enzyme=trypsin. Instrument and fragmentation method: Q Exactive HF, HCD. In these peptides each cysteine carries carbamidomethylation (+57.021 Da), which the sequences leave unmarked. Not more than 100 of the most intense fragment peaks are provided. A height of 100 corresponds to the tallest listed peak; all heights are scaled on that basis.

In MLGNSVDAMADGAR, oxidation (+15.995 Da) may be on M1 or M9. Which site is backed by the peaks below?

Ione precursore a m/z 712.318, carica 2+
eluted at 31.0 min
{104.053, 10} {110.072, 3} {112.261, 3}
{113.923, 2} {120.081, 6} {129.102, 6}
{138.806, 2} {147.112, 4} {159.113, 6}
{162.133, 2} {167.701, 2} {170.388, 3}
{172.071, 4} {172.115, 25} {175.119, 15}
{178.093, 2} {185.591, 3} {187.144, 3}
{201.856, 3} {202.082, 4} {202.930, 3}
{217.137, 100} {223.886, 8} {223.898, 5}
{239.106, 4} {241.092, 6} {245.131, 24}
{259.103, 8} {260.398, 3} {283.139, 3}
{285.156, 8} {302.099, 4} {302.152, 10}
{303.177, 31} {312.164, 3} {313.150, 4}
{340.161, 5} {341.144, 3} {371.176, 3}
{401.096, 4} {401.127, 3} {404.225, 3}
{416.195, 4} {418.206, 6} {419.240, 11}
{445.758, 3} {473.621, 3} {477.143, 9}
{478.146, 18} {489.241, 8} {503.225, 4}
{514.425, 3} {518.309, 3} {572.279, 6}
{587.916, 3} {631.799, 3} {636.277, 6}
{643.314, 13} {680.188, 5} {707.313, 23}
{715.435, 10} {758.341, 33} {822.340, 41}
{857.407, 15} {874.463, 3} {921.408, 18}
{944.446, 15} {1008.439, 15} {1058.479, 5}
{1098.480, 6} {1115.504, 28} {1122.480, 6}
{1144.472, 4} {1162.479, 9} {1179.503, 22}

It is on M9, making the peptide MLGNSVDAM[+15.9949]ADGAR. What is seen for b2 at 245.131, y7 at 707.313 and y8 at 822.340 fits M9 and does not fit M1.

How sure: 0.99
Peak assignments:
104.053: imm M
172.071: int(GN)
175.119: y1
202.082: int(NS)
217.137: a2
241.092: int(GNS-18)
245.131: b2
259.103: int(GNS)
285.156: int(LGN)
302.152: b3
303.177: y3
416.195: b4
418.206: y4
489.241: y5
503.225: b5
572.279: y6-64
636.277: y6
643.314: y7-64
707.313: y7
758.341: y8-64
822.340: y8
857.407: y9-64
921.408: y9
944.446: y10-64
1008.439: y10
1058.479: y11-64
1115.504: y12-64
1122.480: y11
1162.479: y12-17
1179.503: y12